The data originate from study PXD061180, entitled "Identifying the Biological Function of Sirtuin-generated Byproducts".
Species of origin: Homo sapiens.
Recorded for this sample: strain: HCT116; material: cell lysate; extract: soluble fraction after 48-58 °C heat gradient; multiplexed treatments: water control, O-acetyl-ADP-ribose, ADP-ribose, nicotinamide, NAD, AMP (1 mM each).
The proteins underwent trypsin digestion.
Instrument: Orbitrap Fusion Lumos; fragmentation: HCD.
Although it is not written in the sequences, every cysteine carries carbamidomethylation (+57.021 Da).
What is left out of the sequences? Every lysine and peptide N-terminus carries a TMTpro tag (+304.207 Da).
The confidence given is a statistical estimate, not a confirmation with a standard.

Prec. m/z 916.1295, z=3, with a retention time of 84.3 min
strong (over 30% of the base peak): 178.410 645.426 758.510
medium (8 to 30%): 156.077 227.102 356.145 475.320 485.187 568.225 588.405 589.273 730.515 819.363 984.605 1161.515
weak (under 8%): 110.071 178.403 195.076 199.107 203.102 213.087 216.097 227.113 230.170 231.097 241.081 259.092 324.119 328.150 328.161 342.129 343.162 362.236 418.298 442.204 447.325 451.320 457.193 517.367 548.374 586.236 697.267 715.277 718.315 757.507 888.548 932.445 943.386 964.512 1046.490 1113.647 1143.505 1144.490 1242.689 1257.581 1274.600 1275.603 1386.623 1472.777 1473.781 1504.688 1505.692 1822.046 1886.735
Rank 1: GLLGLPEEETELDNLTEFNTAH
Probability: 99%
Modifications: only the fixed ones | Chemical formula: C114[13C]7H189N27[15N]2O43 | Precursor mass error: -0.1 ppm | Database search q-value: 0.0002 | Species: Homo sapiens | Observed mass: 2745.367 Da | Termini: one end was not made by the enzyme | Residues the ladder does not order: P6-E7, T10-E11
Peak labels: b5 (758.510), b4 (645.426), int. PEE (356.145), int. PE (227.102), a5 (730.515), y1 (156.077), int. PEEE (485.187), b2 (475.320), b3 (588.405), y7 (819.363), y5 (589.273), b7 (984.605), y10 (1161.515), int. PE-CO (199.107), y4 (442.204), y11+i (1275.603), y2 (227.113), y3 (328.161), b8 (1113.647), y11 (1274.600), y9 (1046.490), int. ET (231.097), y6 (718.315), b9 (1242.689), Imm-H (110.071), b1 (362.236), y8 (932.445), int. LDN (343.162), int. PEEET (586.236), int. EE (259.092), int. PEEETE (715.277), int. EE-H2O (241.081), b11+i (1473.781), int. ET-H2O (213.087), a2 (447.325), y10-NH3 (1144.490), int. NT (216.097), b11 (1472.777), y13+i (1505.692), y12-NH3 (1386.623), y11-NH3 (1257.581), y13 (1504.688), int. ET-CO (203.102), y10-H2O (1143.505)